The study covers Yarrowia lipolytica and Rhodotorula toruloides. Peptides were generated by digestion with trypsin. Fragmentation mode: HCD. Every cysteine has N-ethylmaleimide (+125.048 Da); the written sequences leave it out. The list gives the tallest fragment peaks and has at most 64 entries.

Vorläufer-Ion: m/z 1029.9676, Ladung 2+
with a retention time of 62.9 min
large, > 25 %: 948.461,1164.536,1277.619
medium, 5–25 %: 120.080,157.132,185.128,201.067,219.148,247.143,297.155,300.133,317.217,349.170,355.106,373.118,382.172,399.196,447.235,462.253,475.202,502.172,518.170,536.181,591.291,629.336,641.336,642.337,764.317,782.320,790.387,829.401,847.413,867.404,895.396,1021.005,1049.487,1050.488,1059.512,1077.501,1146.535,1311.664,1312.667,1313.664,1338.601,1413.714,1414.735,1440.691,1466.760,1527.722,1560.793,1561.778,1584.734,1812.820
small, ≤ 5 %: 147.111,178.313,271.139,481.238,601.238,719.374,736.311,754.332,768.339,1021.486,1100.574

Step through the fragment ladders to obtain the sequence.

Taking the precursor at m/z 1029.9676 with its charge of 2+, we get a neutral mass of 2057.921 Da.

y ladder from the C-terminus, baseline water + proton = 19.018:
y1 147.111: +128.093 = K
y3 349.170: +202.059 = a gap that fits A + M, or D + S (order open)
y4 462.253: +113.083 = L/I
y5 591.291: +129.038 = E
y7 790.387: +199.096 = a gap that fits A + Q (order open)
y8 847.413: +57.026 = G
y9 948.461: +101.048 = T
y10 1077.501: +129.040 = E
y11 1164.536: +87.035 = S
y12 1277.619: +113.083 = L/I
y13 1440.691: +163.072 = Y
y14 1527.722: +87.031 = S
y15 1584.734: +57.012 = G
From the last y ion to the whole peptide (MH+): 474.19 = an unresolved gap

We read the b series from the N-terminus, starting from a proton (1.007):
b2 247.143: +246.136 = a gap that fits F + V (order open)
b3 475.202: +228.059 = C(+125.05)
b ion 782.320: +307.118 = an unresolved gap
b ion 895.396: +113.076 = L/I

Reading, N- to C-terminus: [246.136]CGSYLSETG[199.096]EL[202.059]K (unresolved stretches are given as masses). Each L may be isoleucine.

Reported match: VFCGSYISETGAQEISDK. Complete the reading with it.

246.136 Da is VF, whose residues add up to 246.137.
199.096 Da is AQ, whose residues add up to 199.096.
202.059 Da is SD, whose residues add up to 202.059.
Total: 2057.925 Da calculated, 2057.921 Da from the precursor.

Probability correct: 0.99
Labelled peaks: y1 (147.111), y3 (349.170), y4 (462.253), y5 (591.291), y7 (790.387), y8 (847.413), y9 (948.461), y10 (1077.501), y11 (1164.536), y12 (1277.619), y13 (1440.691), y14 (1527.722), y15 (1584.734), y16 (1812.820), b2 (247.143), b3 (475.202), b6 (782.320), b7 (895.396), y8-H2O (829.401), y10-H2O (1059.512), y11-H2O (1146.535), b5-H2O (601.238), b6-H2O (764.317), a2 (219.148), a7 (867.404), internal-CGS-H2O (355.106), internal-CGS (373.118), internal-CGSY (536.181), immonium F (120.080)